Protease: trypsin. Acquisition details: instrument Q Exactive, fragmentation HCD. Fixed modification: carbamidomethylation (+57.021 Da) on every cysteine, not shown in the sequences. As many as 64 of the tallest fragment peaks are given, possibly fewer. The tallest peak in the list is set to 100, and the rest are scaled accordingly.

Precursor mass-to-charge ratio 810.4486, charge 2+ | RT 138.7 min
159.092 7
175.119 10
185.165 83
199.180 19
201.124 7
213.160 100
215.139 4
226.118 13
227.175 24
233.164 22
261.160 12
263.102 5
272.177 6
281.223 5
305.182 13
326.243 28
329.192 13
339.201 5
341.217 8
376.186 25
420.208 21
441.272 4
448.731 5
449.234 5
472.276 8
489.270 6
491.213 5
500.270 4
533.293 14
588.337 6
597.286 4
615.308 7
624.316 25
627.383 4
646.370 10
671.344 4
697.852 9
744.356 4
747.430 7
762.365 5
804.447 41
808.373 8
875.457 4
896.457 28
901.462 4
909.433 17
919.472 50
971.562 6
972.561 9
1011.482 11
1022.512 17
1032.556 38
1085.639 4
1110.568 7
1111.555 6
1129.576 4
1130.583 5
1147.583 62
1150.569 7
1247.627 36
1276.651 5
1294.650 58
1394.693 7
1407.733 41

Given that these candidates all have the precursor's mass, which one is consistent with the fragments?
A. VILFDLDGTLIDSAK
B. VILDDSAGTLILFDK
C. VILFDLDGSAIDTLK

A, namely VILFDLDGTLIDSAK.

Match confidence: firm, 99%
Labelled peaks: 305.182 [y3], 420.208 [y4], 533.293 [y5], 646.370 [y6], 747.430 [y7], 804.447 [y8], 919.472 [y9], 1032.556 [y10], 1147.583 [y11], 1294.650 [y12], 1407.733 [y13], 213.160 [b2], 326.243 [b3], 588.337 [b5], 201.124 [y2-NH3], 901.462 [y9-H2O], 1129.576 [y11-H2O], 1276.651 [y12-H2O], 185.165 [a2], 215.139 [int. TL], 233.164 [int. LF-CO], 261.160 [int. LF], 263.102 [int. FD], 376.186 [int. LFD], 489.270 [int. ILFD], 491.213 [int. FDLD], 1130.583 [y11-H2O iso1]
Looks chimeric with: ILFPQLTFEEIDR [z=2] - 175.119 [y1], 227.175 [b2], 909.433 [y7], 1022.512 [y8], 1150.569 [y9], 1247.627 [y10], 1394.693 [y11]